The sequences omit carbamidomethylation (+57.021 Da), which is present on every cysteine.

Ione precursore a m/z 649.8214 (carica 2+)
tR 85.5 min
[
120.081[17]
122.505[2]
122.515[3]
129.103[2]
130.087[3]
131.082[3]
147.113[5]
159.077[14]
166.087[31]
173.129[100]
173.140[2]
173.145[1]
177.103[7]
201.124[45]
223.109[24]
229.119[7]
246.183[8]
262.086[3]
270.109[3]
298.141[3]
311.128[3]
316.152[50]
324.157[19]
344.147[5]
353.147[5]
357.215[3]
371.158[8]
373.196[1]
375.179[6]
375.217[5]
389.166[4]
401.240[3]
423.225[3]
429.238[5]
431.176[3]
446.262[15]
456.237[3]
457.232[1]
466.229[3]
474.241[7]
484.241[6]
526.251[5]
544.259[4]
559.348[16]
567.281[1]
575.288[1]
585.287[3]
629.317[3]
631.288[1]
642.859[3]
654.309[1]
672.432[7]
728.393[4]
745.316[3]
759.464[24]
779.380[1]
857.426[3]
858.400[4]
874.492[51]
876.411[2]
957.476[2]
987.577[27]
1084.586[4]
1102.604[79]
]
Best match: ESATITCLVTGF - high
Modified residues: only the fixed ones
Molecular formula: C56H91N13O20S
Calculated monoisotopic mass: 1297.6224 Da
Precursor error: +4.5 ppm
Backbone bonds with an ion: 5 of 11
Observed mass: 1297.628 Da
Residues the ladder does not order: E1-T4, I5-L8
Explained peaks: {"y1+ +F": 166.087, "y2+ +G": 223.109, "y3+ +T": 324.157, "y4+ +V": 423.225, "b4+": 389.166, "b8+": 876.411, "y7-H2O+": 779.380, "b3-H2O+": 270.109, "b4-H2O+": 371.158, "b5-H2O+": 484.241, "b6-H2O+": 585.287, "b7-H2O+": 745.316, "b8-H2O+": 858.400, "b9-H2O+": 957.476, "immonium F": 120.081}

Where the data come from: Material from Homo sapiens was analysed. Sample details: material: tracheal aspirate; clinical group: intubated premature infant with lung injury. The proteins were cleaved with trypsin. For these measurements the instrument was Q Exactive and fragmentation was done by HCD.